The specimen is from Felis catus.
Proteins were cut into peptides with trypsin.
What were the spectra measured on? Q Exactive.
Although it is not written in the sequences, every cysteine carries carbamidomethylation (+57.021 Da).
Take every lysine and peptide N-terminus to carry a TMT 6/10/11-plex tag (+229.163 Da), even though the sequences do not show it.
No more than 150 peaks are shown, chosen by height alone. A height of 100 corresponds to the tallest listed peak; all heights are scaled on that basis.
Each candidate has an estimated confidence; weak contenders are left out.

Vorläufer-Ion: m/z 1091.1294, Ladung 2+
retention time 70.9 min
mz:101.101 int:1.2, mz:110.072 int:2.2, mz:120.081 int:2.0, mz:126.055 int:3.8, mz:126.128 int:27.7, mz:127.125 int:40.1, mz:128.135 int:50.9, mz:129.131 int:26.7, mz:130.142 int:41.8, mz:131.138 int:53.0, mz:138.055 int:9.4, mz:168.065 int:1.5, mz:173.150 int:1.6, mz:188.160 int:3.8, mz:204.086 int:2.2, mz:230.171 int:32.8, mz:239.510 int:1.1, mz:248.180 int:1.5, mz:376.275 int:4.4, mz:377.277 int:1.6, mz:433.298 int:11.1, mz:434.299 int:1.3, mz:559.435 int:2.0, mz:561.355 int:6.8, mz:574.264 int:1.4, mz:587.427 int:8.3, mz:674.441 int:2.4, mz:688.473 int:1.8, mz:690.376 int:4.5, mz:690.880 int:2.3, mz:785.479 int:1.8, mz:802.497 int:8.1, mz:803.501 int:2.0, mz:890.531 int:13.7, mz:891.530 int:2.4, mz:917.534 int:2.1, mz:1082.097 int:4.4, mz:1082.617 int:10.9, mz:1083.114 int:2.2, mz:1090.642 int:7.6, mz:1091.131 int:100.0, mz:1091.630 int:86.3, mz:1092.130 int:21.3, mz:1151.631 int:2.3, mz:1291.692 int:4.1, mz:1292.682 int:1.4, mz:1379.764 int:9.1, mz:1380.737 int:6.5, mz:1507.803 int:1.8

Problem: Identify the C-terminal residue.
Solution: Lysine (K)

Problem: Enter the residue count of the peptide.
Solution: Number of residues: 13.

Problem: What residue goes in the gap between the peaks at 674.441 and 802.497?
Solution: The two peaks differ by 128.056; this matches glutamine (Q), residue mass 128.059.

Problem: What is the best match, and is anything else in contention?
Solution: KTSDFNLDQLQGK
Probability correct: 99%

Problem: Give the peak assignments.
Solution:
1091.131	parent++
1091.630	parent++ iso1
131.138	reporter
128.135	reporter
130.142	reporter
127.125	reporter
230.171	whole tag
126.128	reporter
129.131	reporter
1092.130	parent++ iso2
890.531	b4+
433.298	y2+
1082.617	parent-NH3++
1379.764	b8+
587.427	b1+
802.497	y5+
561.355	y3+
690.376	b8++
376.275	y1+
674.441	y4+
891.530	b4+ iso1
690.880	b8++ iso1
1151.631	b6+
1083.114	parent-NH3++ iso1
917.534	y6+
120.081	immonium F
803.501	y5+ iso1
559.435	a1+
785.479	y5-NH3+
688.473	b2+
1507.803	b9+
377.277	y1+ iso1
434.299	y2+ iso1

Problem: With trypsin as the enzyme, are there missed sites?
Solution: 1, after K1.

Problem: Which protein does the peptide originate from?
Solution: Serotransferrin (TF, A0ABI7XZV6), residues 122 to 134.

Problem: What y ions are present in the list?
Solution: y1, y2, y3, y4, y5 and y6.

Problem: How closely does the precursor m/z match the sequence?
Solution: The calculated m/z is 1091.1278, so the error is +1.5 ppm.